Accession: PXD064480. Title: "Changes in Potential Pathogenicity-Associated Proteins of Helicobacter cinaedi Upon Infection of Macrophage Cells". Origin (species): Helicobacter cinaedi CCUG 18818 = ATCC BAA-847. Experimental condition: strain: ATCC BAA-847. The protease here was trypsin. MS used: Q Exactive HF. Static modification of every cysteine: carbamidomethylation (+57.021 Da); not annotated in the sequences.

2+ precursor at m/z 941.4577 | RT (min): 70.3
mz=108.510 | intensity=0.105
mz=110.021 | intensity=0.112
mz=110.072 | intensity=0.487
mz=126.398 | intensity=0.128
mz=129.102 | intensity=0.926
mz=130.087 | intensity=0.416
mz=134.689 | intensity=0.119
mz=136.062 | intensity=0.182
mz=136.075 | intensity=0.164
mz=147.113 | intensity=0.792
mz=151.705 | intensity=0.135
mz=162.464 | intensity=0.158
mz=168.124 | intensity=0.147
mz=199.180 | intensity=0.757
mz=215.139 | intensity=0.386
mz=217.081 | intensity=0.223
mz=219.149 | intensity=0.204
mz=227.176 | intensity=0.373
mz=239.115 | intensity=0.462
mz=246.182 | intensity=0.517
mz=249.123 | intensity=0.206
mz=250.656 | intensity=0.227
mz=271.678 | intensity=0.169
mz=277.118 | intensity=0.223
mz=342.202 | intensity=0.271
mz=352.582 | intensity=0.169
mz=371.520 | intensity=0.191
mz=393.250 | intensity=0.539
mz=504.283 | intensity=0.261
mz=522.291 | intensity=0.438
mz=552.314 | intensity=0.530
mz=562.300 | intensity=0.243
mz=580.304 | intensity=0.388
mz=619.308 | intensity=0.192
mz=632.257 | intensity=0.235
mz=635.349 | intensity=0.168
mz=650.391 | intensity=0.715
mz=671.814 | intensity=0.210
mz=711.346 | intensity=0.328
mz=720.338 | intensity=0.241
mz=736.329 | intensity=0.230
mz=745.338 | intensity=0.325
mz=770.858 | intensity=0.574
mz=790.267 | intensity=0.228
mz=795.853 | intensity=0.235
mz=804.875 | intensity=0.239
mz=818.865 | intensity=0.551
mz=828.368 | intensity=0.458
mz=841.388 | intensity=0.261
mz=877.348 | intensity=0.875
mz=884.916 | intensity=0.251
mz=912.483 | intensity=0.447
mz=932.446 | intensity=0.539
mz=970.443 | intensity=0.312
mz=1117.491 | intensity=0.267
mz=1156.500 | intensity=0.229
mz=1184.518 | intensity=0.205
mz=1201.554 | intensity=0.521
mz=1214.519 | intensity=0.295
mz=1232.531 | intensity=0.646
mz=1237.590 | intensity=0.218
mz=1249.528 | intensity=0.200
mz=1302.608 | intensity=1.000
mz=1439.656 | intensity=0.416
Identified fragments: {"y1": 147.113, "y2": 246.182, "y3": 393.250, "y4": 522.291, "y5": 650.391, "y7": 912.483, "y9": 1201.554, "y10": 1302.608, "y11": 1439.656, "y11 2+": 720.338, "y12 2+": 770.858, "y13 2+": 828.368, "y14 2+": 884.916, "b2": 227.176, "b3": 342.202, "b5": 580.304, "b7": 841.388, "b8": 970.443, "b9": 1117.491, "b10": 1232.531, "b12 2+": 745.338, "b13 2+": 818.865, "y1-H2O": 129.102, "y1-NH3": 130.087, "y4-H2O": 504.283, "y9-NH3": 1184.518, "b5-H2O": 562.300, "b10-H2O": 1214.519, "b11-H2O 2+": 671.814, "b12-H2O 2+": 736.329, "a2": 199.180, "a5": 552.314, "p-H2O 2+": 932.446, "DT internal": 217.081, "TH internal": 239.115, "EF-CO internal": 249.123, "EF internal": 277.118, "immonium H": 110.072}
Assignment: ILDTHTCEFDKEFVK
Estimated probability: 99%
Modified residues: only the fixed ones | Elemental formula: C84H128N20O27S | Monoisotopic mass: 1880.8979 Da | Explained intensity: 74% | Bond coverage: 14 of 14 | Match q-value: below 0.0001 | Organism: Helicobacter cinaedi | Observed mass: 1880.901 Da | Residues the ladder does not order: none